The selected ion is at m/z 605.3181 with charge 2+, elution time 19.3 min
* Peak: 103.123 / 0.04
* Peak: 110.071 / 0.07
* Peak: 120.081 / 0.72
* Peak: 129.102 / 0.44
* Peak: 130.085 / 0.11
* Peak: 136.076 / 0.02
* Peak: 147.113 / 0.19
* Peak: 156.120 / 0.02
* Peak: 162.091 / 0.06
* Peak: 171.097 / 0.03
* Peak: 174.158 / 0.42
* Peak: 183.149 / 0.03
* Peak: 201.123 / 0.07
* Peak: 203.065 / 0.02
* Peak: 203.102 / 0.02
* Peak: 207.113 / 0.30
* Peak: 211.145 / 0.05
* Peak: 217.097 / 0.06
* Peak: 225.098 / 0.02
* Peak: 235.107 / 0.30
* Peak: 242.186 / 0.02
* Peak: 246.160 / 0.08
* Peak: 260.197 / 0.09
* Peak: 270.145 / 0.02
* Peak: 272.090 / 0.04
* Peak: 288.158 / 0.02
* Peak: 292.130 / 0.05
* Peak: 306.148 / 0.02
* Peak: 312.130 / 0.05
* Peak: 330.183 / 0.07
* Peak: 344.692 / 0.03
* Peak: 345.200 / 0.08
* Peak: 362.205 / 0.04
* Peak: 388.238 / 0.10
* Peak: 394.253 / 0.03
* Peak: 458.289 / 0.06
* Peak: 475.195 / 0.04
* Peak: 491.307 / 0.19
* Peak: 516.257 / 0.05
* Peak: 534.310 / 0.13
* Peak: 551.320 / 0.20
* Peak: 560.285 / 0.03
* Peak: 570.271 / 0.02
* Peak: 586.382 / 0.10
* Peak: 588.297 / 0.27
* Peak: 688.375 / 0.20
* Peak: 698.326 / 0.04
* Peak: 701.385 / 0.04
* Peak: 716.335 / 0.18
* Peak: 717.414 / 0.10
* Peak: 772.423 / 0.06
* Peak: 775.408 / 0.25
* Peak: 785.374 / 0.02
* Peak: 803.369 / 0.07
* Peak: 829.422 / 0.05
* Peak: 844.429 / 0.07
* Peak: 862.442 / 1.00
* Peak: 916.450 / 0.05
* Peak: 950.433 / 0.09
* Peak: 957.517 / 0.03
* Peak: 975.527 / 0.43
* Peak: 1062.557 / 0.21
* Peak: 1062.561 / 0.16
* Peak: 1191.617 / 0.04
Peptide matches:
* FSISSHYQLK (firm)
Calculated monoisotopic mass: 1208.6190 Da | Mass error: +2.2 ppm | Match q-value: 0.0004 | Observed mass: 1208.622 Da | Order not shown by the fragments: Y7-Q8
Explained peaks: y(1) (147.113), y(2) (260.197), y(4) (551.320), y(5) (688.375), y(5)^2 (344.692), y(6) (775.408), y(7) (862.442), y(8) (975.527), y(9) (1062.557), b(2) (235.107), b(8) (950.433), y(1)-H2O (129.102), y(1)-NH3 (130.085), y(2)-H2O (242.186), y(7)-H2O (844.429), y(8)-H2O (957.517), b(2)-H2O (217.097), b(3)-H2O (330.183), a(2) (207.113), SI internal (201.123), SH internal (225.098), YQ internal (292.130), SSH internal (312.130), SSHY internal (475.195), Imm-H (110.071), Imm-F (120.081), Imm-Y (136.076)

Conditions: The proteins underwent trypsin digestion.